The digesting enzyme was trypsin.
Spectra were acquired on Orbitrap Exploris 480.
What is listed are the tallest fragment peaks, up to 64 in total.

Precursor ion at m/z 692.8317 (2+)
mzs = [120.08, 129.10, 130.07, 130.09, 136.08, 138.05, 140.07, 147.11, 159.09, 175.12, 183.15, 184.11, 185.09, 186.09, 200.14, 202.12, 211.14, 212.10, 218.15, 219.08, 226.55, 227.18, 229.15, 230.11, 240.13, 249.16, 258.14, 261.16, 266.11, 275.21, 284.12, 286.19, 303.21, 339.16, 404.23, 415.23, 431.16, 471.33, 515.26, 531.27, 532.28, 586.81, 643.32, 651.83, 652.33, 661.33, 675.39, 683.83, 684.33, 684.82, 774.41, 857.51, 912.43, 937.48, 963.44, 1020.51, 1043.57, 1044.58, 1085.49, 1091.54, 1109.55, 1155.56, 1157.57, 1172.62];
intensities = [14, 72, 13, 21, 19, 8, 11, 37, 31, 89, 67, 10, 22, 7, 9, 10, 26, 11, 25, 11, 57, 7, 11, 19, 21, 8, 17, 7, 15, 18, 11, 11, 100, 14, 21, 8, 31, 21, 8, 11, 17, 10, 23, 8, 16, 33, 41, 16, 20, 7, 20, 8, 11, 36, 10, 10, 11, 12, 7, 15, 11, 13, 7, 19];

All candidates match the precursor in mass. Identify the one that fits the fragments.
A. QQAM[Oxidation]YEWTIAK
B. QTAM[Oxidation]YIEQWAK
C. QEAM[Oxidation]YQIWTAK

Selected: B, QTAM[Oxidation]YIEQWAK. Number of matched b and y ions: 2 for A, 9 for B and 2 for C.

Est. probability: 99%
Ions assigned: 147.11: y1, 218.15: y2, 404.23: y3, 532.28: y4, 661.33: y5, 774.41: y6, 937.48: y7, 1155.56: y9, 230.11: b2, 129.10: y1-H2O, 130.09: y1-NH3, 200.14: y2-H2O, 515.26: y4-NH3, 643.32: y5-H2O, 1020.51: y8-CH4SO, 1091.54: y9-CH4SO, 212.10: b2-H2O, 284.12: b3-NH3, 431.16: b4-NH3, 202.12: a2, 683.83: prec-H2O²⁺, 136.08: immonium Y, 159.09: immonium W, 684.33: prec-H2O²⁺ isotope